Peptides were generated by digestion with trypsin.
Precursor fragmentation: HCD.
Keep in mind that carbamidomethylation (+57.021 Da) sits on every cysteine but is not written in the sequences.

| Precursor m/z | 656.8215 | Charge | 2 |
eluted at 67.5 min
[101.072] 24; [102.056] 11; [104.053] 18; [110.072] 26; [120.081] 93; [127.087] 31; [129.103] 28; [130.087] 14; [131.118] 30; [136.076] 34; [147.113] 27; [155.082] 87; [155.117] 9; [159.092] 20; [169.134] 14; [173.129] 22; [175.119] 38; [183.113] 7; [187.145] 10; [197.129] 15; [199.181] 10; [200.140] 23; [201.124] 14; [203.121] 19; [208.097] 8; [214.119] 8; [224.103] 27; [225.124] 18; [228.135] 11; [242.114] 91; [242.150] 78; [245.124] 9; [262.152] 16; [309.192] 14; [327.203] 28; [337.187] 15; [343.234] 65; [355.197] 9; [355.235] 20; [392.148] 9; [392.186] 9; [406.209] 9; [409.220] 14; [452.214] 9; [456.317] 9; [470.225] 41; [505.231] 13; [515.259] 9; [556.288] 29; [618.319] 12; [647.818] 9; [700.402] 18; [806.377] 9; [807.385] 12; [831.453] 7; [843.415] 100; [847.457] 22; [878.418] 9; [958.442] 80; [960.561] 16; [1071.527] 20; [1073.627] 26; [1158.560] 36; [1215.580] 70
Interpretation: PGSLDWTFFSR
Conf.: 99%
Alternative assignments: none close
Elemental formula: C62H85N15O17
Precursor error: +2.8 ppm
Intensity explained: 56%
Cleavages seen: 9 of 10
Order taken from the database: W6-T7
Assignments: 175.12 is y1; 262.15 is y2; 409.22 is y3; 556.29 is y4; 843.42 is y6; 958.44 is y7; 1071.53 is y8; 1158.56 is y9; 1215.58 is y10; 155.08 is b2; 242.11 is b3; 355.20 is b4; 470.23 is b5; 245.12 is y2-NH3; 224.10 is b3-H2O; 337.19 is b4-H2O; 452.21 is b5-H2O; 127.09 is a2; 214.12 is a3; 327.20 is a4; 647.82 is p-H2O++; 173.13 is internal-SL-CO; 183.11 is internal-SL-H2O; 201.12 is internal-SL; 120.08 is imm(F); 159.09 is imm(W)